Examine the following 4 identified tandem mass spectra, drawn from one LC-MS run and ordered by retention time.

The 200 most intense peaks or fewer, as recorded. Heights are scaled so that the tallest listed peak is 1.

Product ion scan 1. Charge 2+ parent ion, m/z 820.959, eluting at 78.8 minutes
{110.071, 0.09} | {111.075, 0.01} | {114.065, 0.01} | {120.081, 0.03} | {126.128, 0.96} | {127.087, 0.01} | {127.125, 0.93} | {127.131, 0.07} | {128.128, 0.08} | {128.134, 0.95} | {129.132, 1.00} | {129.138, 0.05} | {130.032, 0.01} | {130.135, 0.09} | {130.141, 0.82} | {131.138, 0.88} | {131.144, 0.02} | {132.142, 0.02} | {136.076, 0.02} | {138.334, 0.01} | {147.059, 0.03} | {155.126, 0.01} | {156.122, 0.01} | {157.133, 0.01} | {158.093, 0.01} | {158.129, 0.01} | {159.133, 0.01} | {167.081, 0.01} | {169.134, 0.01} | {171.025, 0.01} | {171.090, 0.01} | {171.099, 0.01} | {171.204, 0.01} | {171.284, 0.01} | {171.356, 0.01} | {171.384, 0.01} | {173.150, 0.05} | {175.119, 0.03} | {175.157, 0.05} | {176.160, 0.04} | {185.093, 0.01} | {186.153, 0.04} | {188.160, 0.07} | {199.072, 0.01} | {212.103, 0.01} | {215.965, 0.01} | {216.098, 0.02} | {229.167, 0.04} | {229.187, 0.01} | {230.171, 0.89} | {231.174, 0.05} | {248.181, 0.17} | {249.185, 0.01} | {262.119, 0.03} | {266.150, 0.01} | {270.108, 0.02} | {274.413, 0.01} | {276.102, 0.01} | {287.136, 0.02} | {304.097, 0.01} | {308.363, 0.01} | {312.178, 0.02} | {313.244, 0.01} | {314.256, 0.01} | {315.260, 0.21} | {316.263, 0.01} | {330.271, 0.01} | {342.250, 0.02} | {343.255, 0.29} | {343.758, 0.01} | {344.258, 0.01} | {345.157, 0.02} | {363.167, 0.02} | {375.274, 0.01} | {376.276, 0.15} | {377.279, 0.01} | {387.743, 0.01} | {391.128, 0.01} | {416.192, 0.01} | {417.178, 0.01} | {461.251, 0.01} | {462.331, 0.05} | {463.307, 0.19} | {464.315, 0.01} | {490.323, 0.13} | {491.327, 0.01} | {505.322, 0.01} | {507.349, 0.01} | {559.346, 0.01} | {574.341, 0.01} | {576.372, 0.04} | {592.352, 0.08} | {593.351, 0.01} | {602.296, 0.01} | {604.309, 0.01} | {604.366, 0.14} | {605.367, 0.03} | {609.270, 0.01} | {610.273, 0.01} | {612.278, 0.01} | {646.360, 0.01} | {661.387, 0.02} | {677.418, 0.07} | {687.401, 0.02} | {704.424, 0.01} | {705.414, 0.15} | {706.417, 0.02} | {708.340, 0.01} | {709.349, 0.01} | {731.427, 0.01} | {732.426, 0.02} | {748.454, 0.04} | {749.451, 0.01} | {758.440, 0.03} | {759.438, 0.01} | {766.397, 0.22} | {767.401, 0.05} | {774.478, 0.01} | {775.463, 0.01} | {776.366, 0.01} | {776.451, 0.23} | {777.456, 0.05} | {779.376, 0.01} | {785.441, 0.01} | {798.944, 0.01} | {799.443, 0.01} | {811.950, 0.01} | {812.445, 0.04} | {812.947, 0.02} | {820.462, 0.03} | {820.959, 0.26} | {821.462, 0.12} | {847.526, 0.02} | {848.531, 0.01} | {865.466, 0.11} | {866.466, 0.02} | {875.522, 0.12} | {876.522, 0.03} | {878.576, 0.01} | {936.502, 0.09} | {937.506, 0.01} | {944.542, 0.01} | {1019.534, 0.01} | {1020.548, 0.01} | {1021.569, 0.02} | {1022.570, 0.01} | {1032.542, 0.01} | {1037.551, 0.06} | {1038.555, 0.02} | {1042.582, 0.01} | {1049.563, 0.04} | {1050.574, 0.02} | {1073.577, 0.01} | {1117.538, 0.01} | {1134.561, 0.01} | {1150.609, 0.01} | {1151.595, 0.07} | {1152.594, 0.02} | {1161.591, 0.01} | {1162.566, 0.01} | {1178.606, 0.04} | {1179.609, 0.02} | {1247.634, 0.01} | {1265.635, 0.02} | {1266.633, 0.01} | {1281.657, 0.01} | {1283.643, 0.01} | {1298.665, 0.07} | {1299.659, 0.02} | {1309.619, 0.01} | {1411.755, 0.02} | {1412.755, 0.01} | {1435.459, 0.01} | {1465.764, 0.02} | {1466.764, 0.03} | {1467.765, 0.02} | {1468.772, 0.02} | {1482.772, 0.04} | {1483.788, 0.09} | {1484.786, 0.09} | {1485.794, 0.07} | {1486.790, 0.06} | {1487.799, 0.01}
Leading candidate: [+229.1629]-LFNTAVC[+71.0371]ESK[+229.1629] (confidence 90%)
Protein: N-alpha-acetyltransferase 15, NatA auxiliary subunit (NAA15, Q9BXJ9)
Annotated peaks: 129.132 tag reporter; 126.128 tag reporter; 128.134 tag reporter; 127.125 tag reporter; 230.171 cleaved tag; 131.138 tag reporter; 130.141 tag reporter; 343.255 b1+; 820.959 p++; 776.451 b5+; 766.397 y4+; 315.260 a1+; 463.307 y2+; 376.276 y1+; 705.414 b4+; 604.366 b3+; 490.323 b2+; 875.522 b6+; 821.462 p++ isotope; 865.466 y5+; 936.502 y6+; 130.135 tag reporter; 592.352 y3+; 128.128 tag reporter; 127.131 tag reporter; 677.418 a4+; 1298.665 y9+; 1151.595 y8+; 1037.551 y7+; 231.174 cleaved tag isotope; 462.331 a2+; 129.138 tag reporter; 777.456 b5+ isotope; 767.401 y4+ isotope; 748.454 a5+; 1178.606 b8+; 1049.563 b7+; 576.372 a3+; 812.445 p-NH3++; 120.081 F immonium; 262.119 int. FN; 605.367 b3+ isotope; 758.440 b5-H2O+; 876.522 b6+ isotope; 131.144 tag reporter; 132.142 tag reporter isotope; 812.947 p-NH3++ isotope; 216.098 int. NT; 1299.659 y9+ isotope; 1021.569 a7+; 706.417 b4+ isotope; 687.401 b4-H2O+; 1152.594 y8+ isotope; 866.466 y5+ isotope; 1038.555 y7+ isotope; 287.136 int. NTA; 363.167 int. FNT; 847.526 a6+; 1265.635 b9+; 345.157 int. AVC[+71.0371]; 1179.609 b8+ isotope; 1050.574 b7+ isotope; 491.327 b2+ isotope; 344.258 b1+ isotope; 1266.633 b9+ isotope; 1150.609 a8+; 1022.570 a7+ isotope; 316.263 a1+ isotope; 848.531 a6+ isotope; 811.950 p-H2O++; 937.506 y6+ isotope; 574.341 y3-H2O+; 464.315 y2+ isotope; 1019.534 y7-H2O+; 1134.561 y8-NH3+; 759.438 b5-H2O+ isotope; 749.451 a5+ isotope; 1247.634 b9-H2O+; 1161.591 b8-NH3+; 391.128 int. C[+71.0371]ES; 593.351 y3+ isotope; 276.102 int. C[+71.0371]E-CO; 377.279 y1+ isotope; 1032.542 b7-NH3+; 304.097 int. C[+71.0371]E

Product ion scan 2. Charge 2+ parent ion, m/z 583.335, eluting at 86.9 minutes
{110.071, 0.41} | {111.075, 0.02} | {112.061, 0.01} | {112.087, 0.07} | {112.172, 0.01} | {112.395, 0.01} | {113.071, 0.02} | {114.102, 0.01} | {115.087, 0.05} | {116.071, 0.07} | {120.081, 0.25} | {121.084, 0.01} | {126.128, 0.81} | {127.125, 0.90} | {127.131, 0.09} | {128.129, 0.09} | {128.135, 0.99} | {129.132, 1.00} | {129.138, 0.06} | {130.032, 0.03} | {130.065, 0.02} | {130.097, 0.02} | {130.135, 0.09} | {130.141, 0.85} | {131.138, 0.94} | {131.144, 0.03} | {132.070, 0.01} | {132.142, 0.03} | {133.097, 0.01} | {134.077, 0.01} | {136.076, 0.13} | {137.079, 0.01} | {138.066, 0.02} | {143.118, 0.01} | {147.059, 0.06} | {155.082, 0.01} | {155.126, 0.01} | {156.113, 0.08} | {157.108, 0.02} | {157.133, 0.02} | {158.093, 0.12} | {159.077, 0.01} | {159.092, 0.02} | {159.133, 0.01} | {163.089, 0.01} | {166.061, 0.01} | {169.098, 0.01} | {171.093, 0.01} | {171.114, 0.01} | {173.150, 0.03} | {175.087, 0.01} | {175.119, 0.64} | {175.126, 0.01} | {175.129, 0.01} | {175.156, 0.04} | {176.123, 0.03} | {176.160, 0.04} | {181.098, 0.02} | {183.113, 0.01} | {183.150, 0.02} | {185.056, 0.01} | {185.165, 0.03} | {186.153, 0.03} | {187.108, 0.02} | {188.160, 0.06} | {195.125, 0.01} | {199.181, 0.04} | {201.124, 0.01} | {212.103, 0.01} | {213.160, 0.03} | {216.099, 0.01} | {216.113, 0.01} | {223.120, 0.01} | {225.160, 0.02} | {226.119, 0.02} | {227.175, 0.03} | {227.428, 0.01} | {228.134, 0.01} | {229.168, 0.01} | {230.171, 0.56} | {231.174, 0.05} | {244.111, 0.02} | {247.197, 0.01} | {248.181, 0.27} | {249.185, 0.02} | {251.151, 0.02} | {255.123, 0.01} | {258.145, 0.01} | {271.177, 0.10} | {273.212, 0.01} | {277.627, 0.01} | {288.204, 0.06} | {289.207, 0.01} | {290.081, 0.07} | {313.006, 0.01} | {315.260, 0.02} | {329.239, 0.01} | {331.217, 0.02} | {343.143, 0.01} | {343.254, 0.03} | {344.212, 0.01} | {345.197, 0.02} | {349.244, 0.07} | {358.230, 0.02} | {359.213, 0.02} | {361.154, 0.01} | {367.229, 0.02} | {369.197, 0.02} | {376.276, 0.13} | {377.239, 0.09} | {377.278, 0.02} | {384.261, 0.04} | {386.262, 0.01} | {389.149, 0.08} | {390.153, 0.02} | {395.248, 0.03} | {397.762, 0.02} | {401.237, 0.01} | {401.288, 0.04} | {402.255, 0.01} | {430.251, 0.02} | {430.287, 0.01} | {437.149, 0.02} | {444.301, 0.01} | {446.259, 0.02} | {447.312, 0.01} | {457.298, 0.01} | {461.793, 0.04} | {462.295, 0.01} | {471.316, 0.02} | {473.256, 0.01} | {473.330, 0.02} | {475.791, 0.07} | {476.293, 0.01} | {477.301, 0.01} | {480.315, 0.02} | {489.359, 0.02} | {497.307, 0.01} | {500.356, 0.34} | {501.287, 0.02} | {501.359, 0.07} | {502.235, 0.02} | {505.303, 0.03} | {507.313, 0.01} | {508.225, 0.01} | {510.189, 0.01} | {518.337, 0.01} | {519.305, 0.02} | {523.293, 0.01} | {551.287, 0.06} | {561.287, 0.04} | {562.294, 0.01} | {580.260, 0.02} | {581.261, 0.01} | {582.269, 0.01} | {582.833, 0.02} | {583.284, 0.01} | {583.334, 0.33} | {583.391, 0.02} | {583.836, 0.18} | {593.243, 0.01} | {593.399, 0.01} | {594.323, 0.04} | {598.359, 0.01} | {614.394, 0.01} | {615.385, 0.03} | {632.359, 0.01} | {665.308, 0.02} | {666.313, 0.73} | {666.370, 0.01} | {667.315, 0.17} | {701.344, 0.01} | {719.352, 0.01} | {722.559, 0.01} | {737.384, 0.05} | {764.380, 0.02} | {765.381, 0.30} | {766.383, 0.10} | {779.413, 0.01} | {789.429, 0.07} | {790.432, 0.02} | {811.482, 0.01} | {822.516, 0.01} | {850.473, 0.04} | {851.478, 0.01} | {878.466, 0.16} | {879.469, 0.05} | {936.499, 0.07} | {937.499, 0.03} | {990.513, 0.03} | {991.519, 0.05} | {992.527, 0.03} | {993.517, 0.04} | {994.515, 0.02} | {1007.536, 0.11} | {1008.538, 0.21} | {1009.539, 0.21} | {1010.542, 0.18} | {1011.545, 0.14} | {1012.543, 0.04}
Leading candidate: [+229.1629]-FC[+71.0371]DVLLR (confidence 90%)
Protein: POZ-, AT hook-, and zinc finger-containing protein 1 (PATZ1, Q9HBE1)
Annotated peaks: 129.132 tag reporter; 128.135 tag reporter; 131.138 tag reporter; 127.125 tag reporter; 130.141 tag reporter; 126.128 tag reporter; 666.313 b3+; 175.119 y1+; 230.171 cleaved tag; 500.356 y4+; 583.334 p++; 765.381 b4+; 120.081 F immonium; 583.836 p++ isotope; 667.315 b3+ isotope; 878.466 b5+; 158.093 y1-NH3+; 271.177 y2-NH3+; 766.383 b4+ isotope; 377.239 b1+; 130.135 tag reporter; 128.129 tag reporter; 127.131 tag reporter; 389.149 int. C[+71.0371]DV; 112.087 R-NH3 immonium; 501.359 y4+ isotope; 290.081 int. C[+71.0371]D; 349.244 a1+; 789.429 y6+; 288.204 y2+; 129.138 tag reporter; 551.287 b2+; 737.384 a4+; 879.469 b5+ isotope; 231.174 cleaved tag isotope; 384.261 y3-NH3+; 401.288 y3+; 850.473 a5+; 199.181 int. LL-CO; 131.144 tag reporter; 132.142 tag reporter isotope; 227.175 int. LL; 185.165 int. VL-CO; 213.160 int. VL; 615.385 y5+; 790.432 y6+ isotope; 157.108 y1-H2O+; 502.235 int. C[+71.0371]DVL; 390.153 int. C[+71.0371]DV isotope; 851.478 a5+ isotope; 598.359 y5-NH3+; 121.084 F immonium isotope; 523.293 a2+; 289.207 y2+ isotope

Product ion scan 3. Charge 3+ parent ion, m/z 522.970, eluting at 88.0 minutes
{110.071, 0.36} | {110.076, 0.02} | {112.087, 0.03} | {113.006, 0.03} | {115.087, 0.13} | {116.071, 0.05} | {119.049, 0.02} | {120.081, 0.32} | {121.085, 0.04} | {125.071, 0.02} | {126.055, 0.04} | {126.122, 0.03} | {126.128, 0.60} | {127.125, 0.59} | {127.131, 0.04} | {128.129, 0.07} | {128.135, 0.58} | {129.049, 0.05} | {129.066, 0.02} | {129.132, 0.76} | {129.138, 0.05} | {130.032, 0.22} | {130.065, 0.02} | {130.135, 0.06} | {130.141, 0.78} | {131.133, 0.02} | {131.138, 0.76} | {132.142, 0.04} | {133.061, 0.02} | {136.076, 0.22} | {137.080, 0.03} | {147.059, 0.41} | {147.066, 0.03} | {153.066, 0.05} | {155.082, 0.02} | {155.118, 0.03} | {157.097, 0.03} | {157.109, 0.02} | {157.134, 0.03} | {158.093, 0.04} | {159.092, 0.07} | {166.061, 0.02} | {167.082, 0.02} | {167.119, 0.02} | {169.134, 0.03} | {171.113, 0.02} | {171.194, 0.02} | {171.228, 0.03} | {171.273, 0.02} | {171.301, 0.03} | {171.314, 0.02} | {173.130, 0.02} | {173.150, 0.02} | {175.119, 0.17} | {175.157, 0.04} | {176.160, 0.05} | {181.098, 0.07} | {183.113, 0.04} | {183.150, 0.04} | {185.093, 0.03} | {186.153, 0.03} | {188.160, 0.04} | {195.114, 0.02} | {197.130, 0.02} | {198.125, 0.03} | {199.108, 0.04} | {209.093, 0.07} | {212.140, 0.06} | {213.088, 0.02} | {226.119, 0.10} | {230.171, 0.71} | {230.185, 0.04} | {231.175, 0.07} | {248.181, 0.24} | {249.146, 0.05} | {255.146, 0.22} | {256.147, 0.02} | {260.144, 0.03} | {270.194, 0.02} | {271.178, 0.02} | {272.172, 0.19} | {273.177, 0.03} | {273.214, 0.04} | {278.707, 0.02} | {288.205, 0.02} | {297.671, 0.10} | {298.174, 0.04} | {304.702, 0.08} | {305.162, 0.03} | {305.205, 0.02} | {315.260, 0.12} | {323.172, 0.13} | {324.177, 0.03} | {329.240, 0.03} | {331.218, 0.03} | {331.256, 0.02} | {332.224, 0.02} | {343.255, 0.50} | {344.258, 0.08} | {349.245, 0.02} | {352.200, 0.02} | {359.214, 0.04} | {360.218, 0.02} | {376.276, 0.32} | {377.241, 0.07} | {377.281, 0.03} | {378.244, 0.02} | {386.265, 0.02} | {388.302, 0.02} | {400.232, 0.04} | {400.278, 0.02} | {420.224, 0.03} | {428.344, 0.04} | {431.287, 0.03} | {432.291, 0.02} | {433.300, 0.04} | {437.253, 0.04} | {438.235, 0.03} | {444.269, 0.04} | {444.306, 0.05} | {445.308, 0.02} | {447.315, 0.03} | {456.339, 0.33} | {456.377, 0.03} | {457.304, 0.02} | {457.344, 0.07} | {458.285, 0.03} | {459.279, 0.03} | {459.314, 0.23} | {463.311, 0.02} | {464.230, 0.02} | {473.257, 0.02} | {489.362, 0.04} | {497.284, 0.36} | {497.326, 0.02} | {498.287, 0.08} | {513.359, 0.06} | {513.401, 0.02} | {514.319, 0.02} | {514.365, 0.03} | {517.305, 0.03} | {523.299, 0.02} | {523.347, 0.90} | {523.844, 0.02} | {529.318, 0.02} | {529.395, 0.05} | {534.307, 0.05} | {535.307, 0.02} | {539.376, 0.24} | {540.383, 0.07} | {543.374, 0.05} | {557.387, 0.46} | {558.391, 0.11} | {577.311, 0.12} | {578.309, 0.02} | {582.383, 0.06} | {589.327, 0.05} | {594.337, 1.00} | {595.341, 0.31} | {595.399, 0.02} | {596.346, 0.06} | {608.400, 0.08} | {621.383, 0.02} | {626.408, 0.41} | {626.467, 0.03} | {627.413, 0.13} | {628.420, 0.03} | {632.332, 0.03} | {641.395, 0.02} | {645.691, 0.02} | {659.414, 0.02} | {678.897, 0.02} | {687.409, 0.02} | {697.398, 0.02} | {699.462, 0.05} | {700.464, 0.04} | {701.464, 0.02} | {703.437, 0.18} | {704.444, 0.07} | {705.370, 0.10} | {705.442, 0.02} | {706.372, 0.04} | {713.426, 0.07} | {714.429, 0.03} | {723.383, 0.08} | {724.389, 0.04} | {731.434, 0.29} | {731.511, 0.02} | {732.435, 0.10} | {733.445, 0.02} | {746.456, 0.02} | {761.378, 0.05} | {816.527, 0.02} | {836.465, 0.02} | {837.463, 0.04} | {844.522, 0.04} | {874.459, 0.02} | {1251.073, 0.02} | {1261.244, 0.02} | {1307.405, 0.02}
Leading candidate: [+229.1629]-LLTC[+71.0371]IEPPQPR (confidence 90%)
Protein: Serine/threonine-protein phosphatase 6 regulatory subunit 3 (PPP6R3, Q5H9R7)
Annotated peaks: 594.337 y5+; 130.141 tag reporter; 131.138 tag reporter; 129.132 tag reporter; 230.171 cleaved tag; 126.128 tag reporter; 127.125 tag reporter; 128.135 tag reporter; 343.255 b1+; 557.387 b3+; 497.284 y4+; 456.339 b2+; 595.341 y5+ isotope; 731.434 b4+; 539.376 b3-H2O+; 255.146 y2-NH3+; 272.172 y2+; 703.437 a4+; 175.119 y1+; 323.172 int. PPQ; 577.311 y5-NH3+; 315.260 a1+; 558.391 b3+ isotope; 705.370 y6-H2O+; 226.119 int. PQ; 732.435 b4+ isotope; 297.671 y5++; 498.287 y4+ isotope; 723.383 y6+; 344.258 b1+ isotope; 540.383 b3-H2O+ isotope; 128.129 tag reporter; 704.444 a4+ isotope; 713.426 b4-H2O+; 457.344 b2+ isotope; 231.175 cleaved tag isotope; 130.135 tag reporter; 596.346 y5+ 2nd isotope; 129.138 tag reporter; 249.146 y4++; 529.395 a3+; 298.174 y5++ isotope; 127.131 tag reporter; 400.232 y3+; 132.142 tag reporter isotope; 724.389 y6+ isotope; 706.372 y6-H2O+ isotope; 428.344 a2+; 158.093 y1-NH3+; 844.522 b5+; 420.224 int. PPQP; 126.122 tag reporter; 198.125 int. PQ-CO; 714.429 b4-H2O+ isotope; 324.177 int. PPQ isotope; 112.087 R-NH3 immonium; 273.177 y2+ isotope; 816.527 a5+; 167.119 int. PP-CO; 733.445 b4+ 2nd isotope; 195.114 int. PP; 836.465 y7+; 578.309 y5-NH3+ isotope; 705.442 a4+ 2nd isotope; 256.147 y2-NH3+ isotope; 157.109 y1-H2O+; 131.133 tag reporter

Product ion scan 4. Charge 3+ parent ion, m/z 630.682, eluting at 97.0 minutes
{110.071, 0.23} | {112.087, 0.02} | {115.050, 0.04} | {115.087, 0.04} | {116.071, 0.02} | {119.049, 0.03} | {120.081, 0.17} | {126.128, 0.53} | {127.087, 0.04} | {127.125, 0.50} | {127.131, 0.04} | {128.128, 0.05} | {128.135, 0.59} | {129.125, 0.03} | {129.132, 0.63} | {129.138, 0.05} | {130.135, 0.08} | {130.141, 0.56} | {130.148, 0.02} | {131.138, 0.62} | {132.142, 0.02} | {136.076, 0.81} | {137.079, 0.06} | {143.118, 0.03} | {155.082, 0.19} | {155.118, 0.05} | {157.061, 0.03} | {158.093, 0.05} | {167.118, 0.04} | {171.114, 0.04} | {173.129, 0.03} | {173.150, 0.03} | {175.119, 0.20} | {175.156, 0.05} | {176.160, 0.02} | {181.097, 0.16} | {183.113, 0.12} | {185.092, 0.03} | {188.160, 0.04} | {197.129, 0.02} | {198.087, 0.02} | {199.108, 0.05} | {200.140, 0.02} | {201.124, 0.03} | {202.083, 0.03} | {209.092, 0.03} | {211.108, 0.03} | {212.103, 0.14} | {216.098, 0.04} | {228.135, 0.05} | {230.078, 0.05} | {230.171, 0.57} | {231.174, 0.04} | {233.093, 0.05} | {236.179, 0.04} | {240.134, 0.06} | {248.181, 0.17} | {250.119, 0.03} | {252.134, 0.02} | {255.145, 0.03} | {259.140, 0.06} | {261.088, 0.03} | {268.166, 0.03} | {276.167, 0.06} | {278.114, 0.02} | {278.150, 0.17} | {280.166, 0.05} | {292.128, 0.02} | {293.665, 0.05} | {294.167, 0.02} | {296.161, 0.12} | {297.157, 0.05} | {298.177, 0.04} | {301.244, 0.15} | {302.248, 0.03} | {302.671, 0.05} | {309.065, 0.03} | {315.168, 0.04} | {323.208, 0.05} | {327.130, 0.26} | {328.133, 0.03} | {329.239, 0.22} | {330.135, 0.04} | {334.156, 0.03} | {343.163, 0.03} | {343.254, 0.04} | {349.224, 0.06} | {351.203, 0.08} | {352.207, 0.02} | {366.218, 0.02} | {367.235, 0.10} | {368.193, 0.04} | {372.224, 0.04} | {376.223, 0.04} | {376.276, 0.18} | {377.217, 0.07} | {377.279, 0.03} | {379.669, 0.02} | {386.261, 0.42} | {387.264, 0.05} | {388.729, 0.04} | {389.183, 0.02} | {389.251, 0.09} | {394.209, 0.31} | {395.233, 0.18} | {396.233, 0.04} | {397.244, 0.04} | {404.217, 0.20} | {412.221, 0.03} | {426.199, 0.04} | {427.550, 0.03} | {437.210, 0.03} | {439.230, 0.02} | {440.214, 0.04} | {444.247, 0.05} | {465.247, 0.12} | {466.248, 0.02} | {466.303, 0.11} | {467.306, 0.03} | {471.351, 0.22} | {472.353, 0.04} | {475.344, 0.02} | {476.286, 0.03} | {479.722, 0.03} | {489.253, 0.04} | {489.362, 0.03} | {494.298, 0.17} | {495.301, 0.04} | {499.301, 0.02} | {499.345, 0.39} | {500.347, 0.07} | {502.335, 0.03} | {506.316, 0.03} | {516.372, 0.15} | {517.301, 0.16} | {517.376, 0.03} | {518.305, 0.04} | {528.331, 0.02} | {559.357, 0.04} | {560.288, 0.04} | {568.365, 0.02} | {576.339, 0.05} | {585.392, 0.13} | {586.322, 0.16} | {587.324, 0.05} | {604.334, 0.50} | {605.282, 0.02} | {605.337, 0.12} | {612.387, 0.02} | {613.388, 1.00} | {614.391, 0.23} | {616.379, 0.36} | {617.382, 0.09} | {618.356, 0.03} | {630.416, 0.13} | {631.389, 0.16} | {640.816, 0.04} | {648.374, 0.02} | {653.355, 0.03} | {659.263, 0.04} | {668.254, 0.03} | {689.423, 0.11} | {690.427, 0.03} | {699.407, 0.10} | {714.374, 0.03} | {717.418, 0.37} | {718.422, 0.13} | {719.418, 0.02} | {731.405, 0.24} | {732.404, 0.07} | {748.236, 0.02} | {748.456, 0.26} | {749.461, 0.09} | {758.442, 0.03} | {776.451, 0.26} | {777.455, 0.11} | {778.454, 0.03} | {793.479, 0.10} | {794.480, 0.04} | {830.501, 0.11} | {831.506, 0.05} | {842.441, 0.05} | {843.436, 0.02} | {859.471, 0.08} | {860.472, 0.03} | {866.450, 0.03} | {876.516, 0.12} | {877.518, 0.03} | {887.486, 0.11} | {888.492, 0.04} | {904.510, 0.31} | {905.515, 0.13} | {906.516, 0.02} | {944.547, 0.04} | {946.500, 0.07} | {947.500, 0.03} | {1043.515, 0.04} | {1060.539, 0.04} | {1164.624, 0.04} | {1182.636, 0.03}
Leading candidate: [+229.1629]-C[+71.0371]LSLLNSQDGGILTR (confidence 90%)
Protein: Tetratricopeptide repeat protein 12 (TTC12, Q9H892)
Annotated peaks: 129.132 tag reporter; 131.138 tag reporter; 128.135 tag reporter; 230.171 cleaved tag; 130.141 tag reporter; 126.128 tag reporter; 127.125 tag reporter; 604.334 b3+; 717.418 b4+; 616.379 y6+; 731.405 y7+; 404.217 b1+; 175.119 y1+; 586.322 b3-H2O+; 517.301 b2+; 718.422 b4+ isotope; 605.337 b3+ isotope; 830.501 b5+; 689.423 a4+; 699.407 b4-H2O+; 617.382 y6+ isotope; 389.251 y3+; 859.471 y8+; 130.135 tag reporter; 732.404 y7+ isotope; 946.500 y9+; 276.167 y2+; 259.140 y2-NH3+; 228.135 int. GGI; 842.441 y8-NH3+; 297.157 int. LNS-H2O; 129.138 tag reporter; 831.506 b5+ isotope; 128.128 tag reporter; 576.339 a3+; 158.093 y1-NH3+; 587.324 b3-H2O+ isotope; 230.078 int. DGG; 944.547 b6+; 231.174 cleaved tag isotope; 127.131 tag reporter; 1043.515 y10-NH3+; 1060.539 y10+; 376.223 a1+; 518.305 b2+ isotope; 372.224 y3-NH3+; 315.168 int. LNS; 559.357 y5+; 502.335 y4+; 947.500 y9+ isotope; 343.163 int. DGGI; 714.374 y7-NH3+; 129.125 tag reporter; 860.472 y8+ isotope; 690.427 a4+ isotope; 130.148 tag reporter; 112.087 R-NH3 immonium; 132.142 tag reporter isotope

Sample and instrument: Source species: Homo sapiens. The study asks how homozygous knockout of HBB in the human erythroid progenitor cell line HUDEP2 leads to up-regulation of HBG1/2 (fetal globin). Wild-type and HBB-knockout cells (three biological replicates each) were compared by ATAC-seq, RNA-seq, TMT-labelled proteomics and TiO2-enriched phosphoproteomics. Sample conditions: strain: HUDEP2; material: cells; mixed conditions: wild type and HBB knockout. Digest: trypsin. Fragment spectra were generated by HCD and measured on LTQ Orbitrap.